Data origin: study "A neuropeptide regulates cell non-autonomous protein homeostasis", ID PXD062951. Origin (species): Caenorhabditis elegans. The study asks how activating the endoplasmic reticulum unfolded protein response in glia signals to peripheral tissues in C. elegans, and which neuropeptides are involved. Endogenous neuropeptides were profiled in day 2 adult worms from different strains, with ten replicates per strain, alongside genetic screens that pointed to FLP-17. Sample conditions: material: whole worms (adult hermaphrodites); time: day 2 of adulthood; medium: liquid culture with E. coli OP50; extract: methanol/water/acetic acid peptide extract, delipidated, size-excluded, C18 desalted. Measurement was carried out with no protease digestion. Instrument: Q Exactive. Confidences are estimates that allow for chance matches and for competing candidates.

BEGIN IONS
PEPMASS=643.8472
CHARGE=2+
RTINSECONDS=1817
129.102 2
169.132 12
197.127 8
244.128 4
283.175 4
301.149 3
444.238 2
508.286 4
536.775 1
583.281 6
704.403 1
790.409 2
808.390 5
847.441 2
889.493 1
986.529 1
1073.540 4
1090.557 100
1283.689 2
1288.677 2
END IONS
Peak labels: a2 = 169.132, b2 = 197.127, y2 = 244.128, internal-PGK = 283.175, y3 = 301.149, internal-PGKPGA = 508.286, y6 = 583.281, b8 = 704.403, y9 = 808.390, b11 = 986.529, y12-NH3 = 1073.540, y12 = 1090.557
Sequence: PVPGKPGAPGQGPQ (90%)
Mods: none
Formula: C57H91N17O17
Matched intensity: 92%
Bonds covered: 5 of 13
From protein: Histone H2A.V (htz-1, Q27511)
Residues: 127-140